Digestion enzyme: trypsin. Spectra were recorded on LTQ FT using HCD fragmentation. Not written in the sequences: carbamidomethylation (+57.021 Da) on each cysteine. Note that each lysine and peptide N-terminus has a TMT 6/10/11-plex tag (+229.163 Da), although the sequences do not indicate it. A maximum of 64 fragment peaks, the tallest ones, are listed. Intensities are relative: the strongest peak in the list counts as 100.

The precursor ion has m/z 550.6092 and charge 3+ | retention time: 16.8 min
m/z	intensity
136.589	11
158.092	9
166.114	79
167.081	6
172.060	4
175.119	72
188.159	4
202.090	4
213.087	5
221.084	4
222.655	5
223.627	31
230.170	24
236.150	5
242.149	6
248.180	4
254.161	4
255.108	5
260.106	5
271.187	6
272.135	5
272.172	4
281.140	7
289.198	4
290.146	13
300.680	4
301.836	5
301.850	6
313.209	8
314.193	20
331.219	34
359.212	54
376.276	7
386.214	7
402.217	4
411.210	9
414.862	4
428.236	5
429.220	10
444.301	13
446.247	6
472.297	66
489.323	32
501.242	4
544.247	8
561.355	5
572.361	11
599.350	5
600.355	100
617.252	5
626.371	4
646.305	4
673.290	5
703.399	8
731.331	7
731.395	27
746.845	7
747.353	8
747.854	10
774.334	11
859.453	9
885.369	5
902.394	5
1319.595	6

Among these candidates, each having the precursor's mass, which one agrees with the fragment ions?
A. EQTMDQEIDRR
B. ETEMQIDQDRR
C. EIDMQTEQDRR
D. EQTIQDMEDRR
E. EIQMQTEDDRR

The answer is E. How many b and y ions does each candidate match? 8 for A, 8 for B, 9 for C, 8 for D and 13 for E.

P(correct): 0.99
Identified fragments:
y1 +R 175.12
y2 +R 331.22
y2++ 166.11
y3 +D 446.25
y3++ 223.63
y4++ +D 281.14
y10++ 646.31
b1 +E 359.21
b2 +I 472.30
b3 +Q 600.36
b4 +M 731.40
b5 +Q 859.45
b9 1319.60
y1-NH3 158.09
y2-H2O 313.21
y2-NH3 314.19
y3-H2O 428.24
y3-NH3 429.22
y4-NH3 544.25
y4-H2O++ 272.14
y5-NH3 673.29
y6-NH3 774.33
y7-NH3 902.39
a2 444.30
a3 572.36
a4 703.40
internal-IQ 242.15
internal-QM 260.11
intact tag 230.17